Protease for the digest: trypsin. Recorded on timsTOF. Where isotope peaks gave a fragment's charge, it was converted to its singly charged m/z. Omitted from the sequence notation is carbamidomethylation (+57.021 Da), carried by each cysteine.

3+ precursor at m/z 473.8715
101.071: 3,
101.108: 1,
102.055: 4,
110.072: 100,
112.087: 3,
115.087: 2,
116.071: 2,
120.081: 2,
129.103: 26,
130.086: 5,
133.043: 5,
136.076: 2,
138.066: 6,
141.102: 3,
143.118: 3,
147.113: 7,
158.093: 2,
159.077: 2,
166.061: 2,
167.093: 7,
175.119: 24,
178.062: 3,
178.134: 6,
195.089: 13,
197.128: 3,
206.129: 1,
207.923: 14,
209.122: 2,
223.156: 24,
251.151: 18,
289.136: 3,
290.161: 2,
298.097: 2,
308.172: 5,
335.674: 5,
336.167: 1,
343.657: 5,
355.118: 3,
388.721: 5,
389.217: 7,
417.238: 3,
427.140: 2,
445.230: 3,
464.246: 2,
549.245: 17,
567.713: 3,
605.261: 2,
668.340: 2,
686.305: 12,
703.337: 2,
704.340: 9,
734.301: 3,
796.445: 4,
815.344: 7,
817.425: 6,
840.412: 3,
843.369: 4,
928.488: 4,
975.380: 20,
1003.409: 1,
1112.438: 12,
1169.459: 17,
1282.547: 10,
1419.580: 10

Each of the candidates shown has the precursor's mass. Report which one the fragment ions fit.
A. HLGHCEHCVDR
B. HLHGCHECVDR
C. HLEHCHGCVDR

A: HLGHCEHCVDR. Number of matched b and y ions: 15 for A, 10 for B and 6 for C.

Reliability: confident
Fragment annotation: immonium H 110.072, a_2 223.156, y_1 175.119, y_7 975.380, b_2 251.151, y_9 1169.459, y_4 549.245, internal GH 195.089, y_5 686.305, y_8 1112.438, y_10 1282.547, y_3 389.217, y_6 815.344, internal GH-CO 167.093, y_5 2+ 343.657, b_3 308.172, immonium C(cam) 133.043, immonium E 102.055, b_6 734.301, a_4 417.238, internal GHC 355.118, immonium R-NH3 112.087, b_4 445.230, y_1-NH3 158.093, internal HCE 427.140, internal HC 298.097, b_3-H2O 290.161, b_5 605.261